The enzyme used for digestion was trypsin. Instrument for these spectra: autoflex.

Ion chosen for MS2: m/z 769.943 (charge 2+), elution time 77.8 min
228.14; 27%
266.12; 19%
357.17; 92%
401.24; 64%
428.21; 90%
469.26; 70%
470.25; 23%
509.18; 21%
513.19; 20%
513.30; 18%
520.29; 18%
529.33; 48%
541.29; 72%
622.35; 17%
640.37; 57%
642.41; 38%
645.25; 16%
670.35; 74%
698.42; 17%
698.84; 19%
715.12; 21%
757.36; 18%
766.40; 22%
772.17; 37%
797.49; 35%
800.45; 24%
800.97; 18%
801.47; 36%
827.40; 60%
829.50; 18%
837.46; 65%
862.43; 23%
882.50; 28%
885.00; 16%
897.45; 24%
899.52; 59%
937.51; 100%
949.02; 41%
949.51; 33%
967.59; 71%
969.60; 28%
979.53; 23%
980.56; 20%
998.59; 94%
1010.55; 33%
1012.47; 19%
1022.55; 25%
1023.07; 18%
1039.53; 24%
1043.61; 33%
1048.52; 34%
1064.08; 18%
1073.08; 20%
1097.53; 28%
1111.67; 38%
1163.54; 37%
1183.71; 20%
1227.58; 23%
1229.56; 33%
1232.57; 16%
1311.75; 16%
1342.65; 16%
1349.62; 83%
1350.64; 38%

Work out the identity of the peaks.
401.24 y4
529.33 y5 +K
642.41 y6 +I
899.52 y8 +QE
998.59 y9 +V
1111.67 y10 +I
1311.75 y12 +EA
228.14 b2 +NL
357.17 b3 +E
428.21 b4 +A
541.29 b5 +I
640.37 b6 +V
897.45 b8 +QE
1010.55 b9 +I
882.50 y8-NH3
622.35 b6-H2O

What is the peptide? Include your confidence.
NLEAIVQEIKPTAL
Probability: 0.99

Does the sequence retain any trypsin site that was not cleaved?
The peptide contains none.

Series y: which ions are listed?
y4, y5, y6, y8, y9, y10 and y12.